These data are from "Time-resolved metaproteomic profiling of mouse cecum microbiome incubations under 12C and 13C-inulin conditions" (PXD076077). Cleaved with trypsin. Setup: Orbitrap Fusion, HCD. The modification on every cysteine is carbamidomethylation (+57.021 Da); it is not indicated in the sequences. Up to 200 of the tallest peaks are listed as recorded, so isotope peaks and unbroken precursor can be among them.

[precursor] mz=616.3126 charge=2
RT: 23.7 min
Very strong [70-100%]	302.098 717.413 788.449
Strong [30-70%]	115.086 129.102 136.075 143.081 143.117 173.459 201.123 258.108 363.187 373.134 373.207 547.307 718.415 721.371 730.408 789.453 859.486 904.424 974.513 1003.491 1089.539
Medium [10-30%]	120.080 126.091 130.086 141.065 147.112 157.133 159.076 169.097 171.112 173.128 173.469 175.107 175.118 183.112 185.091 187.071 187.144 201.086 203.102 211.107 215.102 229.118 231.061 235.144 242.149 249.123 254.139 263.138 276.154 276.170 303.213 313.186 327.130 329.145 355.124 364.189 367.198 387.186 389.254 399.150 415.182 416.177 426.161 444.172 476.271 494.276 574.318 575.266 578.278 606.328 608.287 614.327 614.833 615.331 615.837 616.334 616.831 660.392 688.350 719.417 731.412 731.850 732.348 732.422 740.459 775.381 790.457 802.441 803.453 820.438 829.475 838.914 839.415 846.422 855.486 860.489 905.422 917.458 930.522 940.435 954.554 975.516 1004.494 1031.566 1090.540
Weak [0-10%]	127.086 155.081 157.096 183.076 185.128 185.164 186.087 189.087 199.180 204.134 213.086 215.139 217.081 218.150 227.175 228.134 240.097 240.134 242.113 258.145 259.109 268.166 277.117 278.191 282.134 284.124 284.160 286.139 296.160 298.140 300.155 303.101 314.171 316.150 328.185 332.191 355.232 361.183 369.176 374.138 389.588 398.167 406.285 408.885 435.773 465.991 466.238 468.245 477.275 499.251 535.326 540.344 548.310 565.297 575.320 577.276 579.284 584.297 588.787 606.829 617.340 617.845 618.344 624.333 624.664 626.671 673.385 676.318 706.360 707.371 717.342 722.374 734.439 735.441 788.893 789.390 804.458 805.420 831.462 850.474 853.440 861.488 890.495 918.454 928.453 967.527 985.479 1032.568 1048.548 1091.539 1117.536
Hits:
  AADDAAGLAISEK, confident, 99%
Molecular formula: C51H86N14O21 | Monoisotopic mass: 1230.6092 Da | Mass error: +1.2 ppm | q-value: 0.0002 | Neutral mass: 1230.611 Da | Stretches of unproven order: none
Interpreted peaks:
mz,ion
115.086,a2+
129.102,y1-H2O+
130.086,y1-NH3+
143.081,b2+
147.112,y1+
240.097,b3-H2O+
242.149,int AGL
258.108,b3+
258.145,y2-H2O+
259.109,b3+ isotope
276.154,y2+
302.098,int ADD
303.101,int ADD isotope
313.186,int AAGL
355.124,b4-H2O+
355.232,int GLAI
363.187,y3+
364.189,y3+ isotope
373.134,b4+
374.138,b4+ isotope
416.177,a5+
426.161,b5-H2O+
444.172,b5+
476.271,y4+
477.275,y4+ isotope
547.307,y5+
548.310,y5+ isotope
660.392,y6+
717.413,y7+
718.415,y7+ isotope
719.417,y7+ 2nd isotope
788.449,y8+
789.453,y8+ isotope
790.457,y8+ 2nd isotope
859.486,y9+
860.489,y9+ isotope
861.488,y9+ 2nd isotope
974.513,y10+
975.516,y10+ isotope
1089.539,y11+
1090.540,y11+ isotope
1091.539,y11+ 2nd isotope